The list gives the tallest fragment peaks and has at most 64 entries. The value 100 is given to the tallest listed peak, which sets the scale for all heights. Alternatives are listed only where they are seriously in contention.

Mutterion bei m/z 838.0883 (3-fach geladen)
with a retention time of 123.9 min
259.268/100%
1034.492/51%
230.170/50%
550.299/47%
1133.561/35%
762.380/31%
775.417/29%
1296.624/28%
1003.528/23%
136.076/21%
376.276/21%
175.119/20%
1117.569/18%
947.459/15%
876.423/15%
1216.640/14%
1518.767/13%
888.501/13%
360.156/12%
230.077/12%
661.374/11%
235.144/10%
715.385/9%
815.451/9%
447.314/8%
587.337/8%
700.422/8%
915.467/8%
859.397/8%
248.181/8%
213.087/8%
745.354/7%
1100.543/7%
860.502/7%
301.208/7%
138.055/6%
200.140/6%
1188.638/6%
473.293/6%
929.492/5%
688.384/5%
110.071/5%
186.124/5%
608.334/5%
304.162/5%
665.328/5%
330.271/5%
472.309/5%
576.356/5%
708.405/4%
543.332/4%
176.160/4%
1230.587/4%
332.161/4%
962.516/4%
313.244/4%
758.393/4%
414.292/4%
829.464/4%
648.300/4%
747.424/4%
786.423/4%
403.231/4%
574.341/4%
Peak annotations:
* 136.076 = Imm-Y
* 175.119 = y1
* 213.087 = int(PD)
* 230.077 = int(DN)
* 230.170 = tag ion
* 304.162 = y2
* 360.156 = int(PDF)
* 403.231 = y3
* 472.309 = int(K[TMT6plex]N)
* 473.293 = int(DK[TMT6plex])
* 550.299 = y4
* 574.341 = int(TDK[TMT6plex])
* 587.337 = int(DK[TMT6plex]N)
* 648.300 = y5-NH3
* 661.374 = b4
* 665.328 = y5
* 688.384 = int(TDK[TMT6plex]N)
* 700.422 = int(DK[TMT6plex]NI)
* 745.354 = y6-NH3
* 747.424 = a5
* 758.393 = b5-NH3
* 762.380 = y6
* 775.417 = b5
* 859.397 = y7-NH3
* 860.502 = a6
* 876.423 = y7
* 888.501 = b6
* 915.467 = b15-H2O^2
* 947.459 = y8
* 1003.528 = b7
* 1034.492 = y9
* 1100.543 = b8-NH3
* 1117.569 = b8
* 1133.561 = y10
* 1188.638 = a9
* 1216.640 = b9
* 1296.624 = y11
Peptide: STDK[TMT6plex]NIDNVYVSANPDFVER
Chance of being right: 99%
Mass error: -0.5 ppm
From protein: Probable spore germination lipoprotein YhcN (yhcN, P54598)
Position in protein: 137-156

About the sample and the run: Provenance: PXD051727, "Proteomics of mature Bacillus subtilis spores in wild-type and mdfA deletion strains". Sample organism: Bacillus subtilis PY79. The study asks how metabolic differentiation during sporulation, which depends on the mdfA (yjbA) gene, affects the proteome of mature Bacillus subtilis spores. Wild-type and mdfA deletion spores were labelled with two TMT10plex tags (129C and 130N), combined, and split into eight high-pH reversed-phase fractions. Conditions of this sample: strain: PY79; material: mature spores; extract: high pH reversed-phase peptide fraction; fraction: 2. The digest was prepared with trypsin. Acquired on Orbitrap Fusion.